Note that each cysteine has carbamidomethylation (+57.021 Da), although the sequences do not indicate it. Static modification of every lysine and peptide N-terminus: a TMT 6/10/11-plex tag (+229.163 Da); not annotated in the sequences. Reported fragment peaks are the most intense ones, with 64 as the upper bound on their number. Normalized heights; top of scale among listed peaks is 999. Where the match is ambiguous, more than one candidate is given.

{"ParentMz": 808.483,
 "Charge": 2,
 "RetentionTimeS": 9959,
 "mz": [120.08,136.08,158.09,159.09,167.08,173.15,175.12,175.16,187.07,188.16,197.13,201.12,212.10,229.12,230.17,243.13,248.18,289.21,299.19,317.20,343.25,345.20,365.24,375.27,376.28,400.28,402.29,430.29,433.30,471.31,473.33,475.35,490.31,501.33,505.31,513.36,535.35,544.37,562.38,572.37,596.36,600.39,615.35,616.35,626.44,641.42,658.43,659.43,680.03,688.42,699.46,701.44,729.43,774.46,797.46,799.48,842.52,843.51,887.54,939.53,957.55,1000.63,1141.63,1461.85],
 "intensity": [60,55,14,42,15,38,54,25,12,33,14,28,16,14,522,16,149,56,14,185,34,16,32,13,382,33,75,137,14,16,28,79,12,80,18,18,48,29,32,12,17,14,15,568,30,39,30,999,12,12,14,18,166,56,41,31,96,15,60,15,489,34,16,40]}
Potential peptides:
- SLADILDPSVK (firm)
Chemical formula: C67[13C]8H128N14[15N]2O22 | Explained intensity: 80% | Bonds covered: 10 of 10 | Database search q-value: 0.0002 | Order not shown by the fragments: none
Interpreted peaks:
187.07  AD internal
201.12  DI-CO internal
229.12  DI internal
230.17  whole tag
289.21  a1
317.20  b1
376.28  y1
402.29  a2
430.29  b2
473.33  a3
475.35  y2
501.33  b3
544.37  y3-H2O
562.38  y3
616.35  b4
641.42  y4-H2O
659.43  y4
701.44  a5
729.43  b5
774.46  y5
799.48  precursor-H2O(2+)
842.52  b6
887.54  y6
939.53  b7-H2O
957.55  b7
1000.63  y7
1141.63  b9

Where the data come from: The sample was obtained from Homo sapiens. The sample: material: lung tissue; clinical group: never-smoker lung adenocarcinoma without EGFR or ALK alteration; extract: tryptic peptides, high-pH reversed-phase fraction, global proteome; fraction: 9. Protease for the digest: trypsin. Acquisition details: instrument Q Exactive, fragmentation HCD.